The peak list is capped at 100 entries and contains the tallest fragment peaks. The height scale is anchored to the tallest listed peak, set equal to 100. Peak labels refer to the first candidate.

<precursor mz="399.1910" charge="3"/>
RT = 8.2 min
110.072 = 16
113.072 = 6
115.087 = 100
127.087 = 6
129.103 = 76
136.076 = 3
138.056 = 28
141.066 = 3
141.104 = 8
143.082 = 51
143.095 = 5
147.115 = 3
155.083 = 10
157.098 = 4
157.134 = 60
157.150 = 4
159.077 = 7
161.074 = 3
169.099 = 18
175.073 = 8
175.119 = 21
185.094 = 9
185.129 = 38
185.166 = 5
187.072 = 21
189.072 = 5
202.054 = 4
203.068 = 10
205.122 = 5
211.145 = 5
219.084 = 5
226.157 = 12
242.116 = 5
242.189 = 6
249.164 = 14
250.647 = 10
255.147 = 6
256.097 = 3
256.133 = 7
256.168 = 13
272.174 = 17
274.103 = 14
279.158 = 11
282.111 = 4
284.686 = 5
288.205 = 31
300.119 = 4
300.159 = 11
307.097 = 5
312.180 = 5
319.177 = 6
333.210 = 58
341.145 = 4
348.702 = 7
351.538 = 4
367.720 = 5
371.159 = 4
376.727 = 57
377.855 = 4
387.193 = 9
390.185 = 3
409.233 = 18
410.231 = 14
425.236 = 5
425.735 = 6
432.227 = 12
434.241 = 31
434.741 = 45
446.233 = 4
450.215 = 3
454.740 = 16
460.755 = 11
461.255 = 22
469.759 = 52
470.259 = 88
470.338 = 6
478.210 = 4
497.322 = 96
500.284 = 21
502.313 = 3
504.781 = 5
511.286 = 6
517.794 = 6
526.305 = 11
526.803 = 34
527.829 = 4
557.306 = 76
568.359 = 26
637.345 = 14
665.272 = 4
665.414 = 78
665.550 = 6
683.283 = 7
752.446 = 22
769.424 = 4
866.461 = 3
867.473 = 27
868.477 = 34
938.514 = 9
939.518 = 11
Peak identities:
- 175.119: y1
- 288.205: y2
- 500.284: y4
- 250.647: y4^2
- 637.345: y5
- 319.177: y5^2
- 432.227: y7^2
- 219.084: b2
- 155.083: b2-CH4SO
- 110.072: immonium H
Possible peptides:
1. AM[+15.9949]NPEHPDLR	probable, 90%
Modified residues: oxidation on M2 | Elemental formula: C49H78N16O17S | Theoretical neutral mass: 1194.5452 Da | Mass error: +5.0 ppm | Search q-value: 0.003 | Protein: Pyruvate:ferredoxin oxidoreductase (nifJ, A0A4P6HK05) | Location: 207-216 | Measured neutral mass: 1194.551 Da
Likely interfering peptide: AALADSPAPKPR [z=3] - b2 143.082, b3 256.168, y2 272.174, y4 497.322, y5 568.359, y6 665.414, y7 752.446, y8 867.473, y9 938.514

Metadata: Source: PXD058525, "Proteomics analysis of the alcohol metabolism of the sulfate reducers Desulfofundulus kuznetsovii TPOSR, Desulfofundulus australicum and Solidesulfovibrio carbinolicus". Label-free proteomics of sulfate-reducing bacteria grown on different alcohols as electron donors, with lactate as a non-alcohol control, to identify the alcohol dehydrogenases and aldehyde oxidoreductases used. Desulfofundulus kuznetsovii TPOSR was grown on methanol, ethanol, propanediols, butanol, pentanol and heptanol, with and without cobalt and vitamin B12. Desulfofundulus australicum and Solidesulfovibrio carbinolicus were grown on methanol, ethanol and lactate, in biological triplicates. Conditions of this sample: material: cells; genotype: wild type; treatment: electron donor: ethanol; dose: 20 mM; medium: sulfate basal medium with cobalt and vitamin B12; time: mid-exponential phase. The protein sample was treated with trypsin for digestion. Tandem mass spectra were obtained on Orbitrap Exploris 480 by means of HCD fragmentation.